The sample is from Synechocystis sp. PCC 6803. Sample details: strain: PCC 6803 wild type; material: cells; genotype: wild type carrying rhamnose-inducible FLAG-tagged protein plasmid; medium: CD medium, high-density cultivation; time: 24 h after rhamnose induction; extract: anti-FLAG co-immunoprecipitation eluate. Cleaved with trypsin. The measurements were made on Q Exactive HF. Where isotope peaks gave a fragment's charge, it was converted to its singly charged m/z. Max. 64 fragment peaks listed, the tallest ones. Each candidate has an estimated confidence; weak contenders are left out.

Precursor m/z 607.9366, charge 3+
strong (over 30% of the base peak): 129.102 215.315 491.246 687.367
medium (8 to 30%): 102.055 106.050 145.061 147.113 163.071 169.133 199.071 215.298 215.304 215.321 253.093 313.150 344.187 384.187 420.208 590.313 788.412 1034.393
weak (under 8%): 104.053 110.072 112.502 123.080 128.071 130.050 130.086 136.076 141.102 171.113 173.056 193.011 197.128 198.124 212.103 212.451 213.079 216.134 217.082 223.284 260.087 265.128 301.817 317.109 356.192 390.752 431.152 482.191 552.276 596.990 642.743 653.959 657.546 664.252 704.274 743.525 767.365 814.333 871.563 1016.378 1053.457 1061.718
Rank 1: SKDDEEGGSETPVASGEK, strong
Mods: none
Intensity explained: 49%
Cleavages seen: 8 of 17
From protein: RNA-binding protein (slr0193, Q55765)
Location: 84-101
Species: Synechocystis sp.
Measured neutral mass: 1820.788 Da
Order not shown by the fragments: S1-K2, D3-E6, G7-E10, S15-E17
Explained peaks: 102.055 immonium E, 129.102 y1-H2O, 130.086 y1-NH3, 147.113 y1, 198.124 b2-H2O, 216.134 b2, 313.150 b3-H2O, 344.187 y7 2+, 420.208 y4, 491.246 y5, 590.313 y6, 687.367 y7, 704.274 b6, 788.412 y8, 1016.378 b10-H2O, 1034.393 b10